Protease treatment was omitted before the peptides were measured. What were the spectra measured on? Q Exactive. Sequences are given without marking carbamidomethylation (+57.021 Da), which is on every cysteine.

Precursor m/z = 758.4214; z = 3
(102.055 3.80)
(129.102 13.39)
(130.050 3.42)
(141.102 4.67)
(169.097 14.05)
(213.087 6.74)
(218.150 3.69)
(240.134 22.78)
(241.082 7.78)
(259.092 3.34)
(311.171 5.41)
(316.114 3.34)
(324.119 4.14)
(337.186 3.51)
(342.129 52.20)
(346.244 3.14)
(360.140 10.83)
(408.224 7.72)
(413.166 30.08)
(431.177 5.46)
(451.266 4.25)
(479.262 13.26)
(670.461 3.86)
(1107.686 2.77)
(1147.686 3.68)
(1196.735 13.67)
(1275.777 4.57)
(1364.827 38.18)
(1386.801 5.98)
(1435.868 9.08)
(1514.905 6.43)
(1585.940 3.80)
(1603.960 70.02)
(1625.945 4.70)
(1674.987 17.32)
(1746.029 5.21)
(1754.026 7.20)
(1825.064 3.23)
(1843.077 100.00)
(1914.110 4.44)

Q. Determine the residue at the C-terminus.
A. A = alanine.

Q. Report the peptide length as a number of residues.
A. 23 residues long.

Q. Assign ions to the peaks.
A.
y19 1843.08
y16 1603.96
b3-H2O 342.13
y13 1364.83
b4-H2O 413.17
int. APA 240.13
y17 1674.99
int. AP 169.10
y11 1196.74
int. PAAPAA 479.26
b3 360.14
y14 1435.87
b2-H2O 241.08
int. PAAPA 408.22
b4 431.18
int. APAA 311.17
y18 1746.03
int. AP-CO 141.10
y20 1914.11
y6 670.46
y16-H2O 1585.94
a1 102.06
y2 218.15
int. PAAP 337.19
b1 130.05
b2 259.09
y19-H2O 1825.06
y3 346.24

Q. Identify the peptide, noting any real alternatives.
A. (ac)-SETAPAAPAAPAPAEKTPVKKKA [almost certain]

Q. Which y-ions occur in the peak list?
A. y2, y3, y6, y11, y13, y14, y16, y17, y18, y19 and y20.